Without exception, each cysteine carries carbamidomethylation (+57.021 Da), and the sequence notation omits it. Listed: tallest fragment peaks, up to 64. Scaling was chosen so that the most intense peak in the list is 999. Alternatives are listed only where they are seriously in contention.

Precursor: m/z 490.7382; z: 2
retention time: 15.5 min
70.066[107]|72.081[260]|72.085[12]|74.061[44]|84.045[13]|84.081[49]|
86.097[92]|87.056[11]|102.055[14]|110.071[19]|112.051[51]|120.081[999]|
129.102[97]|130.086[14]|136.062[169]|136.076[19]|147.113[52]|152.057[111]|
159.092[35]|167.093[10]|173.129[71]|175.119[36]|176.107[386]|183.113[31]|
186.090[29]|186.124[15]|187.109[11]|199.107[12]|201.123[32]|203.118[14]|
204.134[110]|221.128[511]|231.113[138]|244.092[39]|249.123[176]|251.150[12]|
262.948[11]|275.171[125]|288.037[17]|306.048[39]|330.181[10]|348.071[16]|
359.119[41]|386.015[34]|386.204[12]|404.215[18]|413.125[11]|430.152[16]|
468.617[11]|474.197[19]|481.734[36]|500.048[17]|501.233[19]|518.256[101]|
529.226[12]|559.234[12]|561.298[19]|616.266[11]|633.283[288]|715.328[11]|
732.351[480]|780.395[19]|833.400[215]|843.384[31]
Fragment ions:
ion	m/z
y1 +K	147.113
y2 +G	204.134
y3 +A	275.171
y4 +E	404.215
y5 +N	518.256
y6 +D	633.283
y7 +V	732.351
y8 +T	833.400
b2 +FT	249.123
y1-H2O	129.102
y1-NH3	130.086
y2-H2O	186.124
y2-NH3	187.109
y4-H2O	386.204
y5-NH3	501.233
y7-NH3	715.328
b2-H2O	231.113
b3-H2O	330.181
a2	221.128
p-H2O 2+	481.734
int TV-CO	173.129
int TV-H2O	183.113
int TV	201.123
int NE	244.092
int DNE	359.119
imm(V)	72.081
imm(T)	74.061
imm(E-H2O)	84.045
imm(K-NH3)	84.081
imm(N)	87.056
imm(E)	102.055
imm(F)	120.081
Putative peptide: FTVDNEAGK
Conf.: firm, 99%
Modifications: none; Calculated monoisotopic mass: 979.4611 Da; Intensity explained: 74%; Residues the ladder does not order: none

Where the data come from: The biological material was derived from Homo sapiens. Conditions of this sample: run type: fraction series; strain: MHCC97H; material: cells; health: hepatocellular carcinoma; method: Q Exactive, data-dependent LC-MS/MS; fraction: fraction 7. Dissociation method: HCD.